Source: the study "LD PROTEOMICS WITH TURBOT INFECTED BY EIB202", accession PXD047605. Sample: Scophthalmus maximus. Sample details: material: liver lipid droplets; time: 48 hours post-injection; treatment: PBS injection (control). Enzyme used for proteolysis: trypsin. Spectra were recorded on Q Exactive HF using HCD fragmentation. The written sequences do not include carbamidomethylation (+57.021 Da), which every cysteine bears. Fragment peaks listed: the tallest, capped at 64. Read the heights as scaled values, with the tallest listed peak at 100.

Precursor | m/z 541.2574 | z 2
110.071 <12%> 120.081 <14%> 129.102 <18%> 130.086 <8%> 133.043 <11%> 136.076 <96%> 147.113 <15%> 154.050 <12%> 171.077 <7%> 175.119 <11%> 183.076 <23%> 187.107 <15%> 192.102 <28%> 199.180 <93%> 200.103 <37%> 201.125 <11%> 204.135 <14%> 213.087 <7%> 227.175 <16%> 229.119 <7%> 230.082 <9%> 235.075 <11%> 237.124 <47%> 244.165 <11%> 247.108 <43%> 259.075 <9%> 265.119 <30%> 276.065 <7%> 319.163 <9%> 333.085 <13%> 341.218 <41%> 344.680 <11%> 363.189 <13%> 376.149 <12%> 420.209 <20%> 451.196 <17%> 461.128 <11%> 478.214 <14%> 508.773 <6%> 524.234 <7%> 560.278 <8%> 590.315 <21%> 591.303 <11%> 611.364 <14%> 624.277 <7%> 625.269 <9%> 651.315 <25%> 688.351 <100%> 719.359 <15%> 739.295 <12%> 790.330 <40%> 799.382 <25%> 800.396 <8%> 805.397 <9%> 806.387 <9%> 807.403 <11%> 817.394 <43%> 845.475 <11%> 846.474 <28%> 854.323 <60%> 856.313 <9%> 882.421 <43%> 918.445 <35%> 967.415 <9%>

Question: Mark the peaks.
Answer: y1-H2O 129.102; y1-NH3 130.086; immonium Y 136.076; y1 147.113; a2 237.124; b2-H2O 247.108; b2 265.119; y6²⁺ 344.680; y3 363.189; b3-H2O 376.149; y4 478.214; y5 591.303; y6 688.351; y7-H2O 799.382; y7 817.394; y8 918.445

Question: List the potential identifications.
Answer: YTEPIDSEK [confident, 99%]

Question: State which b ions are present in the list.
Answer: b2.

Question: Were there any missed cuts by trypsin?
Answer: Missed sites: 0.

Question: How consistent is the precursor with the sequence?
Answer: The calculated m/z comes out at 541.2560, for an error of +2.5 ppm.